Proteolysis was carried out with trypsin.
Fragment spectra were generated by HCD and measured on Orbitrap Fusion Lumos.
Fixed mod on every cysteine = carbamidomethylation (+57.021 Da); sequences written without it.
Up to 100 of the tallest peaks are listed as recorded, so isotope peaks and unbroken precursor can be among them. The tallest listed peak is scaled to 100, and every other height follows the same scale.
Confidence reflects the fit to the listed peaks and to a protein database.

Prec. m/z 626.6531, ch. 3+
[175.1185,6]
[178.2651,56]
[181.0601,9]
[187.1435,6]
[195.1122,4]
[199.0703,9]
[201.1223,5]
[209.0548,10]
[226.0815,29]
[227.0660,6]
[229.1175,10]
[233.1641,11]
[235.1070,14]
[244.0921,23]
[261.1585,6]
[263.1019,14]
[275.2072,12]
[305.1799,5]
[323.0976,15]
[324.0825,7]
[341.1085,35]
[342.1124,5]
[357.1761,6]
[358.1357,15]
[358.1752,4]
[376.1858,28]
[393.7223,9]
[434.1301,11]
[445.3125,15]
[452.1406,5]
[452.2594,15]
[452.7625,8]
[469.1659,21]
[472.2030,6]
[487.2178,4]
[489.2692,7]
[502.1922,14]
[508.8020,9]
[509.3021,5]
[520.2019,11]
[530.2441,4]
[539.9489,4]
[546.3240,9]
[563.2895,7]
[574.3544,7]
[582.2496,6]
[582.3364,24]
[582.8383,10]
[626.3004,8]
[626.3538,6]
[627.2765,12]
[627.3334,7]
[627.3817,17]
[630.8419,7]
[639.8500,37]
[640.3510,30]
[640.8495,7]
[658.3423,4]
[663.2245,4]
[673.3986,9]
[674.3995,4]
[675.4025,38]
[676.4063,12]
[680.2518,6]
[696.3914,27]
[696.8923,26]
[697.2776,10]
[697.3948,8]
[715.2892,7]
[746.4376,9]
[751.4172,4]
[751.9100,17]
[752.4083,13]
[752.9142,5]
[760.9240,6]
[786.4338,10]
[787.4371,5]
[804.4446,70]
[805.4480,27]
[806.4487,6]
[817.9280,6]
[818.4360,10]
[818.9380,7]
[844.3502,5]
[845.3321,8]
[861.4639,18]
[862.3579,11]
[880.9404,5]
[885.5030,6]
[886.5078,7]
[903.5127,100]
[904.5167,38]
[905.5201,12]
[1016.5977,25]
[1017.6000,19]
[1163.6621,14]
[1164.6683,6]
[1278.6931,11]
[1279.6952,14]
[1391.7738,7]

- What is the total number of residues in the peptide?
  The peptide is 16 residues long.

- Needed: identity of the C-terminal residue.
  It is lysine (K).

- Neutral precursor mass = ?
  Computed: 1876.937 Da. Method: (m/z − 1.00728) × 3.

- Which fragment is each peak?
  275.2072 [y2+ +KK], 445.3125 [y4+ +GL], 574.3544 [y5+ +E], 675.4025 [y6+ +T], 804.4446 [y7+ +E], 903.5127 [y8+ +V], 452.2594 [y8++], 1016.5977 [y9+ +I], 508.8020 [y9++], 1163.6621 [y10+ +F], 582.3364 [y10++], 1278.6931 [y11+ +D], 639.8500 [y11++], 1391.7738 [y12+ +L], 696.3914 [y12++], 817.9280 [y14++ +DQ], 244.0921 [b2+ +EN], 715.2892 [b6+], 862.3579 [b7+ +F], 786.4338 [y7-H2O+], 393.7223 [y7-H2O++], 885.5030 [y8-H2O+], 630.8419 [y11-H2O++], 751.4172 [y13-H2O++], 751.9100 [y13-NH3++], 226.0815 [b2-H2O+], 227.0660 [b2-NH3+], 341.1085 [b3-H2O+], 469.1659 [b4-H2O+], 582.2496 [b5-H2O+], 697.2776 [b6-H2O+], 844.3502 [b7-H2O+], 845.3321 [b7-NH3+], 201.1223 [int(LD-CO)], 229.1175 [int(LD)], 233.1641 [int(FI-CO)], 235.1070 [int(DF-CO)], 261.1585 [int(FI)], 263.1019 [int(DF)], 357.1761 [int(DQL)], 358.1357 [int(NDQ)], 376.1858 [int(LDF)], 472.2030 [int(DQLD)], 489.2692 [int(LDFI)], 342.1124 [b3-H2O+ 13C], 452.7625 [y8++ 13C], 509.3021 [y9++ 13C], 582.8383 [y10++ 13C], 640.3510 [y11++ 13C], 640.8495 [y11++ 13C2], 676.4063 [y6+ 13C], 696.8923 [y12++ 13C], 697.3948 [y12++ 13C2], 752.4083 [y13-NH3++ 13C], 752.9142 [y13-NH3++ 13C2], 787.4371 [y7-H2O+ 13C], 805.4480 [y7+ 13C], 806.4487 [y7+ 13C2], 818.4360 [y14++ 13C], 818.9380 [y14++ 13C2], 886.5078 [y8-H2O+ 13C], 904.5167 [y8+ 13C], 905.5201 [y8+ 13C2], 1017.6000 [y9+ 13C], 1164.6683 [y10+ 13C], 1279.6952 [y11+ 13C]

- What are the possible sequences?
  ENDQLDFIVETEGLKK (prob. 0.99)
Likely interfering peptide: EDFDSLLQSAK/2 at m/z 626.80, with 305.1799 [y3+], 546.3240 [y5+], 746.4376 [y7+], 861.4639 [y8+]